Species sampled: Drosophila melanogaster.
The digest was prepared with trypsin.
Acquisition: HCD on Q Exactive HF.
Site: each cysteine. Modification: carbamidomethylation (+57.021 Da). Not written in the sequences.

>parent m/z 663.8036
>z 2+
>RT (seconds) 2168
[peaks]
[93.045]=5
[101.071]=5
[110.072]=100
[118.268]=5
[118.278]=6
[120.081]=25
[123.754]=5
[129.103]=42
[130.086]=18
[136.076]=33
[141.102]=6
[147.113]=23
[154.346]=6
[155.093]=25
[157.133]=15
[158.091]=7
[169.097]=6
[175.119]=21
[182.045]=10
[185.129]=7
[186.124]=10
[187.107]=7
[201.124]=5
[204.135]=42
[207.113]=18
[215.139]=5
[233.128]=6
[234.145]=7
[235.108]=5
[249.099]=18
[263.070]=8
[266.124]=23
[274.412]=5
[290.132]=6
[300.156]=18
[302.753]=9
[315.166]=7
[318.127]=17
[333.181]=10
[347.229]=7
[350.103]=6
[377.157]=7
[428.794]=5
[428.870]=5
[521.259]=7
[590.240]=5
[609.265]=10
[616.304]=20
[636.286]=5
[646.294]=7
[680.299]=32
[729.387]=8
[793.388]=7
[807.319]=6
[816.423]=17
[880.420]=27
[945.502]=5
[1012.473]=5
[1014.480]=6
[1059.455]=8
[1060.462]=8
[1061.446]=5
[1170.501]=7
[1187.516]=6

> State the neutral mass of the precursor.
Using (m/z − 1.00728) × 2, the mass is 1325.593 Da.

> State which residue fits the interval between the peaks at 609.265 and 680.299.
The interval measures 71.034 and matches alanine (A), residue mass 71.037.

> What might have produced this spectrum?
IADM(ox)SLAM(ox)ESAR
Reliability: 0.99

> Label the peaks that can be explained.
680.299 y6 | 880.420 y8 | 175.119 y1 | 616.304 y6-CH4SO | 300.156 b3 | 816.423 y8-CH4SO | 157.133 a2 | 609.265 y5 | 729.387 y7-CH4SO | 793.388 y7 | 185.129 b2 | 158.091 y1-NH3

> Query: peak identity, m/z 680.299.
That peak, m/z 680.299, is y6: the last 6 residues (AMESAR), charge 1+.

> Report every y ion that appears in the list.
y1, y5, y6, y7 and y8.

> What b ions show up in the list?
b2 and b3.